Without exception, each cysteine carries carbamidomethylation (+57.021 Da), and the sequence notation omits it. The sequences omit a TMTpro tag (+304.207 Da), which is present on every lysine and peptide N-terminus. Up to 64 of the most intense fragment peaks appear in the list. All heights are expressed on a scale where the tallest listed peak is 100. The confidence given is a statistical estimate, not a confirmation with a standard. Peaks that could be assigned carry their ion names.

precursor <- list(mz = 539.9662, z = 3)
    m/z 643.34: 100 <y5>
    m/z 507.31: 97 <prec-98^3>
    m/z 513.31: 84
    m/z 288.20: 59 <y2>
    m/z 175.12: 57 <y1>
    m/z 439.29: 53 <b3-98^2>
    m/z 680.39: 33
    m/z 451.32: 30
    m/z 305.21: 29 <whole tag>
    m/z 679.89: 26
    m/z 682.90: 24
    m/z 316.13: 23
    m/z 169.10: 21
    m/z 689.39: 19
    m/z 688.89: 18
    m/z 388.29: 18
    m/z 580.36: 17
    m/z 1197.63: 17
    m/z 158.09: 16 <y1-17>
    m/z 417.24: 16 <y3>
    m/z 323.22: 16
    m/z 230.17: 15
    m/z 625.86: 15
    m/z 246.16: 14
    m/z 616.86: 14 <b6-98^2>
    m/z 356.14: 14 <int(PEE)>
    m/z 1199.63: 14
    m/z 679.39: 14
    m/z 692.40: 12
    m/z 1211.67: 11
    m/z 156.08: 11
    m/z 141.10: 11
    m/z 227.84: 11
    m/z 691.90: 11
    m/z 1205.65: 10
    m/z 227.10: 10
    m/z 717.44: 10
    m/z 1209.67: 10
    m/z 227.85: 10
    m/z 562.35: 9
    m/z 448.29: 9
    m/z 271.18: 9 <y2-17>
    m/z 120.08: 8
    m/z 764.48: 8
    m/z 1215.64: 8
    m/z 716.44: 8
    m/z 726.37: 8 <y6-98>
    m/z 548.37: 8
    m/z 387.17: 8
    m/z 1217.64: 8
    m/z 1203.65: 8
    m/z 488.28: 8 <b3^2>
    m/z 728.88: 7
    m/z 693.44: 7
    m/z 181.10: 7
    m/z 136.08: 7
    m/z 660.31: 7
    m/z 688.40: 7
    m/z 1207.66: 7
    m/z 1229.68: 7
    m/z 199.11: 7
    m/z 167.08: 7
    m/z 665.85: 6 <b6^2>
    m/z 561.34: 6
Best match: GKT[Phospho]PEEIR
Conf.: 99%
Modified residues: phosphorylation on T3 | Formula: C55[13C]14H119N14[15N]4O23P | Matched intensity: 41% | Cleavages seen: 4 of 7 | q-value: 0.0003 | Residues whose order the peaks leave open: G1-T3, P4-E5

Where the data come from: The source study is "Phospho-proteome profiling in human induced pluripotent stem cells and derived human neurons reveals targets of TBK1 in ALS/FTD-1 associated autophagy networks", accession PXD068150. The sample originates from Homo sapiens. Conditions of this sample: method: TMTpro 18-plex, Orbitrap HCD MS2. Proteins were proteolysed with trypsin. Dissociation method: HCD.